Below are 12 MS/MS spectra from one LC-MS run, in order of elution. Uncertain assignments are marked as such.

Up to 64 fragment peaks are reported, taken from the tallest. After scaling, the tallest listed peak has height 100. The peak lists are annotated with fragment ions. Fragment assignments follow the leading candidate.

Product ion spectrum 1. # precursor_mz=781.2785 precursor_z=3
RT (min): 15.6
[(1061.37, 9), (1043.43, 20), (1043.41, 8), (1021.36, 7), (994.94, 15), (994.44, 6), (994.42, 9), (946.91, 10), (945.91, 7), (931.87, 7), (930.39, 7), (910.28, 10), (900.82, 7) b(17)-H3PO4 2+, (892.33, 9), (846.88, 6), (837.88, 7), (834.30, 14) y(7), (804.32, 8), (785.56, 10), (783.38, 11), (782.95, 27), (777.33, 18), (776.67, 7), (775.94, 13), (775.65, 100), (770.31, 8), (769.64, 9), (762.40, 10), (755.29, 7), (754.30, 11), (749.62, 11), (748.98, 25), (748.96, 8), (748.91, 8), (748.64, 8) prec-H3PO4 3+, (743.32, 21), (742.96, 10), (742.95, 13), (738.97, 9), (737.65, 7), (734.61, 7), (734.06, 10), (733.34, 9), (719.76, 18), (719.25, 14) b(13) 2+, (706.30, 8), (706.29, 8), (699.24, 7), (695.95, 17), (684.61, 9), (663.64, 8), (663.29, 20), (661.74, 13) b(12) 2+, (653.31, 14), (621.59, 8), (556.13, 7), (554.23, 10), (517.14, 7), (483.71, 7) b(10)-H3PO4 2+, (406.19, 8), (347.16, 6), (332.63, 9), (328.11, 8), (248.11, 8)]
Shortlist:
- PKPDGEDTS(+79.97)GEEDADDC(+57.02)PGDR 0.50
- PKPDGEDT(+79.97)SGEEDADDC(+57.02)PGDR 0.25

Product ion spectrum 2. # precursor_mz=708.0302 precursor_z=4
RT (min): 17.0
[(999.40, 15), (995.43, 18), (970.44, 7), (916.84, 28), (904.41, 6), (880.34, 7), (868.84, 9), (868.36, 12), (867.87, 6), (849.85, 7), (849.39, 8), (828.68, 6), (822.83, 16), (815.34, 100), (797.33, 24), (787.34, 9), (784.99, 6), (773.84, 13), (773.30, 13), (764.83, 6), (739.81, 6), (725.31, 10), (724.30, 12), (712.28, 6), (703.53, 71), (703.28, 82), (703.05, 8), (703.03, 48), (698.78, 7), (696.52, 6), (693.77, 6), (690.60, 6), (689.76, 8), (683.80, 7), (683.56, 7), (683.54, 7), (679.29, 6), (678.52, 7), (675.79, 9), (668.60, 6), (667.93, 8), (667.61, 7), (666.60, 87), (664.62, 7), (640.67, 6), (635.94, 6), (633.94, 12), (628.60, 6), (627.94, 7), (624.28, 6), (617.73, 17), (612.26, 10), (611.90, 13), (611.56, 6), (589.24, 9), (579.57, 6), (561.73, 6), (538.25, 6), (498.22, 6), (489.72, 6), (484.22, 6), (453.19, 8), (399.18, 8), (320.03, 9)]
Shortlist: not identified

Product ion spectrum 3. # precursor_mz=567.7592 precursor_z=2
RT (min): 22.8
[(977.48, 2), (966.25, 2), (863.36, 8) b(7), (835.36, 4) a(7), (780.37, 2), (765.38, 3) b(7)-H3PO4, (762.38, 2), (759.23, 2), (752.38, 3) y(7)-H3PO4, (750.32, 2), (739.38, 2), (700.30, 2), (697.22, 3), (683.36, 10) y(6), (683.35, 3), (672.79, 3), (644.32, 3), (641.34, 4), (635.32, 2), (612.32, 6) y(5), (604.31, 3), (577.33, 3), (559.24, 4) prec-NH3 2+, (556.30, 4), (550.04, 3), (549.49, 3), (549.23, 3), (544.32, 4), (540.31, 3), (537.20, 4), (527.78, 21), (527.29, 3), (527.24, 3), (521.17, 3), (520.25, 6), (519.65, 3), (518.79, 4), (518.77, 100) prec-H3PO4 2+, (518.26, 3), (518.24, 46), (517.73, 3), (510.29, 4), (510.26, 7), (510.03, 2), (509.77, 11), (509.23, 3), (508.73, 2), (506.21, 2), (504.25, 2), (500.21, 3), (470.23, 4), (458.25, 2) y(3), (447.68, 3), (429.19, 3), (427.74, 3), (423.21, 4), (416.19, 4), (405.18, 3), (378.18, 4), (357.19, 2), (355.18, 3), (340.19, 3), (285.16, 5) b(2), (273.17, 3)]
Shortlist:
- RQS(+79.97)AGPWPR 0.60

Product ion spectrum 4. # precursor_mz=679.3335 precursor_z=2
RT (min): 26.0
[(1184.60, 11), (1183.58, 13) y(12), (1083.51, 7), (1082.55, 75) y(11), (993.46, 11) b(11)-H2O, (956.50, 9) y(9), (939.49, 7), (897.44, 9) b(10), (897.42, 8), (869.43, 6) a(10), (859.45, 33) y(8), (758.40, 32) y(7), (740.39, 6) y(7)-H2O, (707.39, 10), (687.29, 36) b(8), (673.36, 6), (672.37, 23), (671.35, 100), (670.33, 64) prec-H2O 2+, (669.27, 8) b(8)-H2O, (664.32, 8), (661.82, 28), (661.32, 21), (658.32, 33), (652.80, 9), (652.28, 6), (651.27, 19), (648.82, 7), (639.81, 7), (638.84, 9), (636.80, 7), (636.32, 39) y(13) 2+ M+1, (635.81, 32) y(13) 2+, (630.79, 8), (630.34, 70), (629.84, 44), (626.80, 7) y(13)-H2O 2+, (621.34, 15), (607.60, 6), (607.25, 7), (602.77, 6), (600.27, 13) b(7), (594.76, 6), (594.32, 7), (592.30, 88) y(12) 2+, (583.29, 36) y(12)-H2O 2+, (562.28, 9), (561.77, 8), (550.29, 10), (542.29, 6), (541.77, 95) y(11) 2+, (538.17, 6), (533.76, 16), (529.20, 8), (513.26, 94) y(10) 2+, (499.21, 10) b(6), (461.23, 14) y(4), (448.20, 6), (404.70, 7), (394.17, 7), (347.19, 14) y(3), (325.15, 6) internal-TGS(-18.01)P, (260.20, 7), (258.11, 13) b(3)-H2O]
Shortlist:
- SSTGS(-18.01)PTSPLNAEK 0.90
Elemental formula: C56H92N16O23
Monoisotopic mass: 1356.6521 Da
Explained intensity: 57%
Species: Homo sapiens

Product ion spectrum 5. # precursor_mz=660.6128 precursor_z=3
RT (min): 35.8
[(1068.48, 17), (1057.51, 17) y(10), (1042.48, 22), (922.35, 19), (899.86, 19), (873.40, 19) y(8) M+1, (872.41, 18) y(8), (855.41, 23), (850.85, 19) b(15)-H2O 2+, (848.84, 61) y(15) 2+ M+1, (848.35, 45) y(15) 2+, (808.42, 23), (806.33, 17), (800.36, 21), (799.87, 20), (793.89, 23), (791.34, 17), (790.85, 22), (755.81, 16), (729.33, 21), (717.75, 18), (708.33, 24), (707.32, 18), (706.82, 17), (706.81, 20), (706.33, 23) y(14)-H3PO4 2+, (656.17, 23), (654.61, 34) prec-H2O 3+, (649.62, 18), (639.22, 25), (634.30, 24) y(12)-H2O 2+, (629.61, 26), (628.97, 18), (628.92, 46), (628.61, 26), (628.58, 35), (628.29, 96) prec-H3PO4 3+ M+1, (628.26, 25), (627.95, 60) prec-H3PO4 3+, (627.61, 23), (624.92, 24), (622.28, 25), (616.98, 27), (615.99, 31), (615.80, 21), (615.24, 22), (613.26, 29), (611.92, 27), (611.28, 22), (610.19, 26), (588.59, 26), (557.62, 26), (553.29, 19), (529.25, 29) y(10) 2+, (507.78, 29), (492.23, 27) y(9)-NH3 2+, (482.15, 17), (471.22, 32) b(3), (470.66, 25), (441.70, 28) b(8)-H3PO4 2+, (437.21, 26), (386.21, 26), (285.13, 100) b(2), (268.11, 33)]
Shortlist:
- FHWGS(+79.97)LDGQGSEHTVDK 0.35

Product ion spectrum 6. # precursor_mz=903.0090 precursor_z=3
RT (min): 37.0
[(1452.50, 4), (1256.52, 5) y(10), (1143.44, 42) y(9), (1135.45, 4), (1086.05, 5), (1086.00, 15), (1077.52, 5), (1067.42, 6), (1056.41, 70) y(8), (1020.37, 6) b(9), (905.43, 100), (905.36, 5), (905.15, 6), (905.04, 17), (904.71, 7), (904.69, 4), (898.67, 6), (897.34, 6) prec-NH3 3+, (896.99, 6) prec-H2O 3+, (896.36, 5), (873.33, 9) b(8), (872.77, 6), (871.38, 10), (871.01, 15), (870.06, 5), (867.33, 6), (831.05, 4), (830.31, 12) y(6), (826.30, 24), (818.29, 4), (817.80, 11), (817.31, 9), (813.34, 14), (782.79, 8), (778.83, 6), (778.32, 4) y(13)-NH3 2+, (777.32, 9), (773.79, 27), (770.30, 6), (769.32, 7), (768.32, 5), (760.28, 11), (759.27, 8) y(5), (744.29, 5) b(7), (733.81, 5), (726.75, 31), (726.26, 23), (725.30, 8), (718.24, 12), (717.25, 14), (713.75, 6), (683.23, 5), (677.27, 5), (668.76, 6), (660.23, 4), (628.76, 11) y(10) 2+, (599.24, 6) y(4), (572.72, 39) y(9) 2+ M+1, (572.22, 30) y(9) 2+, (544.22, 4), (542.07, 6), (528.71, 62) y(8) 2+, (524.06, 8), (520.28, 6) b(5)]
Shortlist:
- PEPPVS(+79.97)GEM(+15.99)DDNSLSPEAC(+57.02)YEC(+57.02)K 0.90
Elemental formula: C107H164N27O47PS3
Monoisotopic mass: 2706.0173 Da
Explained intensity: 39%
Species: Homo sapiens

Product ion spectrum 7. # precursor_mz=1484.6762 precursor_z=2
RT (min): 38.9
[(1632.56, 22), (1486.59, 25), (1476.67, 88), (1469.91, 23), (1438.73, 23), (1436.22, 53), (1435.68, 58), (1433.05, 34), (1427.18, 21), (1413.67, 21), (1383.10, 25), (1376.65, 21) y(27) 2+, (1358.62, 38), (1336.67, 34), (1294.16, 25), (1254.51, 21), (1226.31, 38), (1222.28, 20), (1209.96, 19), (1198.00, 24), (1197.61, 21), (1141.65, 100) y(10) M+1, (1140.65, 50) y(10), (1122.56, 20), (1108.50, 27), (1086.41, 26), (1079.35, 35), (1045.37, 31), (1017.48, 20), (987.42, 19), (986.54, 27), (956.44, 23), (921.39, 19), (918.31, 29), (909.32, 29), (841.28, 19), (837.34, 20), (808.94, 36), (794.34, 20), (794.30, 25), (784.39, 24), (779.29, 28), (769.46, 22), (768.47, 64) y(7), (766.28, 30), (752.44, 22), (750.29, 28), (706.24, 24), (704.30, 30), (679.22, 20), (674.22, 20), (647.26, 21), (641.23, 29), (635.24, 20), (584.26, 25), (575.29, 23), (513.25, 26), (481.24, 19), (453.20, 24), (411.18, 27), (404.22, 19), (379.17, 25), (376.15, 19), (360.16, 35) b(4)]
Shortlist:
- TNSGISSASGGSTEPTT(+79.97)PDSERPAQALLR via the M+1 peak 0.10
- TNSGISSASGGSTEPT(+79.97)TPDSERPAQALLR via the M+1 peak 0.10
- TNSGISSASGGS(+79.97)TEPTTPDSERPAQALLR via the M+1 peak 0.05
- T(+79.97)NSGISSASGGSTEPTTPDSERPAQALLR via the M+1 peak 0.05

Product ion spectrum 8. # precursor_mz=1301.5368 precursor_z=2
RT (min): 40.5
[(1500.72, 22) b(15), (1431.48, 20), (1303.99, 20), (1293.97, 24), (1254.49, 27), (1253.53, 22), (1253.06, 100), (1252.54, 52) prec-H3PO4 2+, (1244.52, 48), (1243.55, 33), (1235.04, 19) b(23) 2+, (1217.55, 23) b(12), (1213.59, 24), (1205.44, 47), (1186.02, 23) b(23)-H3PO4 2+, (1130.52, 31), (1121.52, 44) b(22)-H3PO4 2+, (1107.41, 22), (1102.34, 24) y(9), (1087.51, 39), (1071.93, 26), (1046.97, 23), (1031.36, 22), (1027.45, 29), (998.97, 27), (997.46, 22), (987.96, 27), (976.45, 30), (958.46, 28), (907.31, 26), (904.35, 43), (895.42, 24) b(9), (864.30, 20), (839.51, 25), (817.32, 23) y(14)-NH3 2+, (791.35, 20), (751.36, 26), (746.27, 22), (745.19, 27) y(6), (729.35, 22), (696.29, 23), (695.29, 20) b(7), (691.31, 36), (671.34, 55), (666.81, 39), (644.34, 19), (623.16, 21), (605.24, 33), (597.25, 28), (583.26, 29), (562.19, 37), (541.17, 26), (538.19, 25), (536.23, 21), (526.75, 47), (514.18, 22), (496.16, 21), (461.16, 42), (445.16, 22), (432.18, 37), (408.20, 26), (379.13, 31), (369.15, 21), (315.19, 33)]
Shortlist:
- C(+57.02)GSGPVHISGQHLVAVEEDAES(+79.97)ED 0.30

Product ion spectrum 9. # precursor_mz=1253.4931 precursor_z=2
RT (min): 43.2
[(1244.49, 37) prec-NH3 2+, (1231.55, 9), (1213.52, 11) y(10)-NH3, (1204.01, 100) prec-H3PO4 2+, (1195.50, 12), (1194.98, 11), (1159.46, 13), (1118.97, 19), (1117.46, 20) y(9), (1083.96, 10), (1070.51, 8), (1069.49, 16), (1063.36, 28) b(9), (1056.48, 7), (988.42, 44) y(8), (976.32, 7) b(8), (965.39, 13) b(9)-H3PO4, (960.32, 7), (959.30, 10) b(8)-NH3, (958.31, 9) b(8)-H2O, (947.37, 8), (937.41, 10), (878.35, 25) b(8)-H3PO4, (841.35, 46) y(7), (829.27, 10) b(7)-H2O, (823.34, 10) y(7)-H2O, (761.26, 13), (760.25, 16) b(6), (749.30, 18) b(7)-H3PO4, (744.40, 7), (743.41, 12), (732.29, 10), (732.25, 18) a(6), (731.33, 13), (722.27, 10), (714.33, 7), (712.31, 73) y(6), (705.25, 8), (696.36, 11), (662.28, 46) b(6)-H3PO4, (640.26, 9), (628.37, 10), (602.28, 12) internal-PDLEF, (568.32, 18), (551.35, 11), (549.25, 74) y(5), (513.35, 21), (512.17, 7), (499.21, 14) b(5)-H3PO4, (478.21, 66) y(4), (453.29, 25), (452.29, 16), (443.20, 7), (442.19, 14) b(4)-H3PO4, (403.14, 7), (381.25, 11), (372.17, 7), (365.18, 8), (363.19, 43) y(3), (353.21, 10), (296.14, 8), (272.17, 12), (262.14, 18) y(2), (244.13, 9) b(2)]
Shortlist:
- KDS(+79.97)EGYSESPDLEFEYADTDK via the M+1 peak 0.98
Elemental formula: C104H150N23O47P
Monoisotopic mass: 2503.9792 Da
Explained intensity: 66%
Species: Homo sapiens

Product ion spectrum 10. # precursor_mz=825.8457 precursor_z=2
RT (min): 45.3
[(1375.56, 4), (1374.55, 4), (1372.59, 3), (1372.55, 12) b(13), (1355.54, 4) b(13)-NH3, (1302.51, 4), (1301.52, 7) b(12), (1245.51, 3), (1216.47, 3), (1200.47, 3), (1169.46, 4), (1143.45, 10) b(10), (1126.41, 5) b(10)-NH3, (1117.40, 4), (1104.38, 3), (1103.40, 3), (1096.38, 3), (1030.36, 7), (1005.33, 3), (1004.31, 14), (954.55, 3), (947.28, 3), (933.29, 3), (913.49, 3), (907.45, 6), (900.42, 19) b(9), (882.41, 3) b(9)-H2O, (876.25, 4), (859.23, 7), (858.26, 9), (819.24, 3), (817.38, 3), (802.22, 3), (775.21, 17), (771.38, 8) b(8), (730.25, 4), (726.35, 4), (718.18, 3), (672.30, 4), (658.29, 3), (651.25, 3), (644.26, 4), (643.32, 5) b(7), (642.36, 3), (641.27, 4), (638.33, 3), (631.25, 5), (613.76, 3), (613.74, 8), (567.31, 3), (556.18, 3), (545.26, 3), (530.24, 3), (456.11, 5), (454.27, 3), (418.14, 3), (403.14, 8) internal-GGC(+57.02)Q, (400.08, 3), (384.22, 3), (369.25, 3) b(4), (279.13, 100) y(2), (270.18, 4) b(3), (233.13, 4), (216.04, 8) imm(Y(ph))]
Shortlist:
- IGVVGGC(+57.02)QEY(+79.97)TGAPY 0.98
Elemental formula: C69H104N17O26PS
Monoisotopic mass: 1649.6797 Da
Explained intensity: 48%
Species: Homo sapiens

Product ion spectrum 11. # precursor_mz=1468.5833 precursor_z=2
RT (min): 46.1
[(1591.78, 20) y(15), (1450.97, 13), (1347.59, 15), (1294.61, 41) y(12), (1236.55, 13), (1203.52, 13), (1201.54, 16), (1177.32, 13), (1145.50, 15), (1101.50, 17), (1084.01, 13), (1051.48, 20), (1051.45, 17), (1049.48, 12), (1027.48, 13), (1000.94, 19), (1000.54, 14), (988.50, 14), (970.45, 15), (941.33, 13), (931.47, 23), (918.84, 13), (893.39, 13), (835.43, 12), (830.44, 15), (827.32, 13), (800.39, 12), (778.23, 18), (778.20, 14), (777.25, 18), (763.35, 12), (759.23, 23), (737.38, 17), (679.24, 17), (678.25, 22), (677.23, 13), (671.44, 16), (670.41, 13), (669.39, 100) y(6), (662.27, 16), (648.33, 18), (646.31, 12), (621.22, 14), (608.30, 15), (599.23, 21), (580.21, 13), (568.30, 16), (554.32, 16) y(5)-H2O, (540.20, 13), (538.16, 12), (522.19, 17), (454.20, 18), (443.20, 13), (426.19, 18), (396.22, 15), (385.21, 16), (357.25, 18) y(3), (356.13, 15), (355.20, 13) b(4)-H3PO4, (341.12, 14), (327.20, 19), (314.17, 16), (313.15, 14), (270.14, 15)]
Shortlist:
- T(+79.97)ASISSS(+79.97)PSEGT(+79.97)PTVGSYGC(+57.02)TPQSLPK 0.15
- T(+79.97)ASIS(+79.97)SS(+79.97)PSEGTPTVGSYGC(+57.02)TPQSLPK 0.10
- T(+79.97)ASISSS(+79.97)PS(+79.97)EGTPTVGSYGC(+57.02)TPQSLPK 0.05
- T(+79.97)ASISS(+79.97)S(+79.97)PSEGTPTVGSYGC(+57.02)TPQSLPK 0.05

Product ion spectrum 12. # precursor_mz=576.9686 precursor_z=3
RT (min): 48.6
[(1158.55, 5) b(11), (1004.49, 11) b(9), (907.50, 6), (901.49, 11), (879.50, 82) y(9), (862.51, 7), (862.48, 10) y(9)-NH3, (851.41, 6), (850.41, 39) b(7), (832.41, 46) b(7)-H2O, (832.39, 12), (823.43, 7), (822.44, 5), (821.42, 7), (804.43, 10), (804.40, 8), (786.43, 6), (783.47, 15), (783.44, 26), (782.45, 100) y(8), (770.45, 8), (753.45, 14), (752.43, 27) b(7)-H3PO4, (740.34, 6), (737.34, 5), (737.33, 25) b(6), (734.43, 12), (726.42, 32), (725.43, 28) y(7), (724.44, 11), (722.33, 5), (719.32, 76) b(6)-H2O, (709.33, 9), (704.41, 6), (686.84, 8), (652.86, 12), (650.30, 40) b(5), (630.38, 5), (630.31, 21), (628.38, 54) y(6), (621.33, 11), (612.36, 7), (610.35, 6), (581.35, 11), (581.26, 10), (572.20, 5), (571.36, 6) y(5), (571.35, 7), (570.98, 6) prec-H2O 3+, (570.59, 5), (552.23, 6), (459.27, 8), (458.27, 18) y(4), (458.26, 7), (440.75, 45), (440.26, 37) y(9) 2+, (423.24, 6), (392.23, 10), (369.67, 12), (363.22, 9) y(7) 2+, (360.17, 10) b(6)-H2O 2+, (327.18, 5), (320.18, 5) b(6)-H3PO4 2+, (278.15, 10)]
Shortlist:
- RLS(+79.97)NVSLPGPGLSVPR 0.99
Elemental formula: C72H126N23O24P
Monoisotopic mass: 1727.9084 Da
Explained intensity: 59%
Species: Homo sapiens

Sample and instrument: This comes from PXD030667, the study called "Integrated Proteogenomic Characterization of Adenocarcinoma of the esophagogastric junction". Species: Homo sapiens. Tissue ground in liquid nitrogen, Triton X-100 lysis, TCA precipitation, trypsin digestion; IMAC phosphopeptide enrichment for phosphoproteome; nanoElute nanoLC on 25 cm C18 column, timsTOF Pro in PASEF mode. Proteolysis was carried out with trypsin.